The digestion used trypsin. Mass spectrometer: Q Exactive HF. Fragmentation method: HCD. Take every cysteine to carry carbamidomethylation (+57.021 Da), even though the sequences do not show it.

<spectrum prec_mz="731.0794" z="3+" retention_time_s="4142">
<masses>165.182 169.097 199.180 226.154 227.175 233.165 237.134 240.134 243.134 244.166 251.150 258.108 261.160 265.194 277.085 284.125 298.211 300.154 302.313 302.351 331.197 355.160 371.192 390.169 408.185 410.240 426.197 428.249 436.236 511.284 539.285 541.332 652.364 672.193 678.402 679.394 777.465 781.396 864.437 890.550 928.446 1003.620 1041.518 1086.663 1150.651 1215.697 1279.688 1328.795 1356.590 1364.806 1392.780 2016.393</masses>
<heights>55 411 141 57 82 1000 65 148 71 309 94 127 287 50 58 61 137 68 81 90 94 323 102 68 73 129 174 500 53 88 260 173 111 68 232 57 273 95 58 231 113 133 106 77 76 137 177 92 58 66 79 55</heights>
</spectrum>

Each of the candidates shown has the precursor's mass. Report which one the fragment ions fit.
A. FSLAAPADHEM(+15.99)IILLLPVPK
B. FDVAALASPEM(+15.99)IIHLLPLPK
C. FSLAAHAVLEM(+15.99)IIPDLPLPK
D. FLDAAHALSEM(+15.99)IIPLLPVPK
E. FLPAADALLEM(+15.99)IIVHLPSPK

E. Matched b and y ions: 1 for A, 1 for B, 1 for C, 2 for D and 12 for E.

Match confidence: 99%
Peaks accounted for: 244.166 y2, 331.197 y3, 428.249 y4, 541.332 y5, 678.402 y6, 777.465 y7, 890.550 y8, 1003.620 y9, 1150.651 y10, 1279.688 y11, 1392.780 y12, 261.160 b2, 226.154 y2-H2O, 410.240 y4-H2O, 1086.663 y10-CH4SO, 1328.795 y12-CH4SO, 233.165 a2, 169.097 int(PA), 199.180 int(LL-CO), 227.175 int(LL), 237.134 int(VH), 240.134 int(PAA), 243.134 int(LE), 251.150 int(HL), 258.108 int(AAD), 277.085 int(EM(+15.99)), 298.211 int(ALL), 300.154 int(DAL), 355.160 int(PAAD), 371.192 int(ADAL), 390.169 int(LEM(+15.99)), 426.197 int(PAADA), 539.285 int(PAADAL)